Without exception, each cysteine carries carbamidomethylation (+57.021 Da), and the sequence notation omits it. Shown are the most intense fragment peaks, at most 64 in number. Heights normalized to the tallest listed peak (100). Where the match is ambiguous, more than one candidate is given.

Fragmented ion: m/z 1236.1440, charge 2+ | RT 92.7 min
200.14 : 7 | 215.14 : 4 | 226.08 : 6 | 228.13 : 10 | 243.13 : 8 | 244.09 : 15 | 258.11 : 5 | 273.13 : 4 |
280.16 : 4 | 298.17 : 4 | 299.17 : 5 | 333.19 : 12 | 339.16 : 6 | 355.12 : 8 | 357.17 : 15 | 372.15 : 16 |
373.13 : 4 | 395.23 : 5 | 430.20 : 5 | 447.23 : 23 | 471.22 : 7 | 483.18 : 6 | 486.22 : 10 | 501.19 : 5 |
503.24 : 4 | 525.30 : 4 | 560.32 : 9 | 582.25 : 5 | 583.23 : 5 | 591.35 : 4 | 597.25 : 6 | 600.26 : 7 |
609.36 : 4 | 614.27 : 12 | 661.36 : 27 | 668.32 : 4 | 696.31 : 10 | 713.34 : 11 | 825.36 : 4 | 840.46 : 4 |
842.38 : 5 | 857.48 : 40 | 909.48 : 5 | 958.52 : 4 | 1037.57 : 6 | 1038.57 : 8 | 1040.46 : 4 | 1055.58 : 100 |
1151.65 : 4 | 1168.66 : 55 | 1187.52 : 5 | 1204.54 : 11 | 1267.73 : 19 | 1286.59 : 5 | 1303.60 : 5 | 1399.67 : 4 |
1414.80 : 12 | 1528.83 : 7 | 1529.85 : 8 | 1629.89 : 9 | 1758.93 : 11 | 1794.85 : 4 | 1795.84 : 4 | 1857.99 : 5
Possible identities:
1. IENEQVETNFVLPTPVTLNWK: 99%
Modifications: none; Molecular formula: C113H175N27O35; Monoisotopic mass: 2470.2744 Da; Share of listed intensity explained: 90%; Cleavages seen: 17 of 20; From protein: Phosphatidylethanolamine N-methyltransferase (CHO2, P05374); Position in protein: 659-679; Organism: Saccharomyces cerevisiae; Residues the ladder does not order: I1-E2, P15-V16, W20-K21
Explained peaks:
  200.14 internal-QV-CO
  215.14 a2
  226.08 internal-EN-H2O
  228.13 internal-QV
  243.13 b2
  244.09 internal-EN
  258.11 internal-EQ
  280.16 internal-TPV-H2O
  298.17 internal-TPV
  333.19 y2
  339.16 b3-H2O
  355.12 internal-ENE-H2O
  357.17 b3
  372.15 internal-NEQ
  373.13 internal-ENE
  395.23 internal-PTPV
  430.20 y3-NH3
  447.23 y3
  471.22 internal-NEQV
  486.22 b4
  501.19 internal-ENEQ
  525.30 internal-PVTLN
  560.32 y4
  597.25 b5-NH3
  609.36 internal-PTPVTL
  614.27 b5
  661.36 y5
  696.31 b6-NH3
  713.34 b6
  825.36 b7-NH3
  840.46 y7-NH3
  842.38 b7
  857.48 y7
  958.52 y8
  1037.57 y9-H2O
  1055.58 y9
  1151.65 y10-NH3
  1168.66 y10
  1187.52 b10-NH3
  1204.54 b10
  1267.73 y11
  1286.59 b11-NH3
  1303.60 b11
  1399.67 b12-NH3
  1414.80 y12
  1528.83 y13
  1529.85 y13 iso1
  1629.89 y14
  1758.93 y15
  1857.99 y16

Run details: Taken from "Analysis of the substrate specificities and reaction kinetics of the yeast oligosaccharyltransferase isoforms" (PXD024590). The sample was obtained from Saccharomyces cerevisiae. Sample conditions: strain: BY4742 derivative; material: purified oligosaccharyltransferase complex; genotype: OST3 complex only (ost6 deletion, OST3 overexpression, OST4-1D4 tag); extract: tryptic peptides, EndoH deglycosylated. Digestion: trypsin. For these measurements the instrument was Q Exactive and fragmentation was done by HCD.